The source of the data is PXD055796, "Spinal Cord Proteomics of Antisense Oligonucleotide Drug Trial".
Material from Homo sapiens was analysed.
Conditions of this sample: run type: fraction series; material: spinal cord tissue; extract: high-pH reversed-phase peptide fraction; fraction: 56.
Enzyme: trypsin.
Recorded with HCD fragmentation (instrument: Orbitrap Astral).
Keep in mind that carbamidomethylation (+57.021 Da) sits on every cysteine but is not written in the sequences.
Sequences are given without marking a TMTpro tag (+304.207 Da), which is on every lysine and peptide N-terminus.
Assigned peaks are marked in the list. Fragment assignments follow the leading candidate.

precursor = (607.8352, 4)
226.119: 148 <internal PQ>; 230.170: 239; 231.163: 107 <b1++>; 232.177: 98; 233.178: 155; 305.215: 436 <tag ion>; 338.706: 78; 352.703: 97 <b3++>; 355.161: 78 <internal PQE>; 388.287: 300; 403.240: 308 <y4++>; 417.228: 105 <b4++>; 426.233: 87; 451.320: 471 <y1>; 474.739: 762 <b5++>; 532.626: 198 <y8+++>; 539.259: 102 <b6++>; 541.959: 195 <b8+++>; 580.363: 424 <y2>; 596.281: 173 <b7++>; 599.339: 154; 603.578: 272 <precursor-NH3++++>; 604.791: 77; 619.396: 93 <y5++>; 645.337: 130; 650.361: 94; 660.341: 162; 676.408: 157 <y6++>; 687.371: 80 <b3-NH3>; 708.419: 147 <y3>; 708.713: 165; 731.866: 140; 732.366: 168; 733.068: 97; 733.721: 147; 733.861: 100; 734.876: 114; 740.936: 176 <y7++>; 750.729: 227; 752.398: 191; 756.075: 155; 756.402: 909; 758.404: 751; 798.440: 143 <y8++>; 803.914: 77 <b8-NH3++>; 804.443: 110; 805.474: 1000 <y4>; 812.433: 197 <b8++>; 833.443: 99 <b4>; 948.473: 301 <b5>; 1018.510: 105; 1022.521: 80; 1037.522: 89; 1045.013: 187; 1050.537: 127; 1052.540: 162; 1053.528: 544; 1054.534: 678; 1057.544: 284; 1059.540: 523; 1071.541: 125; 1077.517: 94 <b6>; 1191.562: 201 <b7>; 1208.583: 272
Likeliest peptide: RNEEDENKPQEK
Probability correct: 99%
Modified residues: only the fixed ones | Monoisotopic mass: 2427.3176 Da | Intensity explained: 45% | Backbone bonds with an ion: 10 of 11 | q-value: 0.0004 | Protein match: Uncharacterized protein KIAA0513 (KIAA0513, O60268) | Protein positions: 259-270 | Species: Homo sapiens | Precursor neutral mass: 2427.312 Da | Stretches of unproven order: N2-E3